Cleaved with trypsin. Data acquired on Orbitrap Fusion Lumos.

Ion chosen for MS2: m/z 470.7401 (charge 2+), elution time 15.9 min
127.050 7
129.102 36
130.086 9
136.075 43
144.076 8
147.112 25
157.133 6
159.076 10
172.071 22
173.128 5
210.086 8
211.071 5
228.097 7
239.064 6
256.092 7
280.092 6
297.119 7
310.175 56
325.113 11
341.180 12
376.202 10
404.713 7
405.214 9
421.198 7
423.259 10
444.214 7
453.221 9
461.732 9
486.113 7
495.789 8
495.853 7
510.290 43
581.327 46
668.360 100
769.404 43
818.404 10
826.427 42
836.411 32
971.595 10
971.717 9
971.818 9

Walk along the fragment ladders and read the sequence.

The precursor sits at m/z 470.7401 with charge 2+, so the neutral mass is 939.466 Da.

Series: y; read from: C-terminus; start: water plus a proton (19.018):
y1 147.112: +128.094 = K
y2 310.175: +163.063 = Y
y3 423.259: +113.084 = L/I
y4 510.290: +87.031 = S
y5 581.327: +71.037 = A
y6 668.360: +87.033 = S
y7 769.404: +101.044 = T
y8 826.427: +57.023 = G
Mass difference, last y ion to MH+: 114.05 = N

The peptide comes out as NGTSASLYK, calculated mass 939.466 Da. Note that the steps do not separate L from I.

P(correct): 99%
Matched peaks: 147.112 = y1, 310.175 = y2, 423.259 = y3, 510.290 = y4, 581.327 = y5, 668.360 = y6, 769.404 = y7, 826.427 = y8, 172.071 = b2, 129.102 = y1-H2O, 130.086 = y1-NH3, 376.202 = y7-H2O++, 404.713 = y8-H2O++, 256.092 = b3-NH3, 144.076 = a2, 461.732 = parent-H2O++, 159.076 = int GT, 136.075 = immonium Y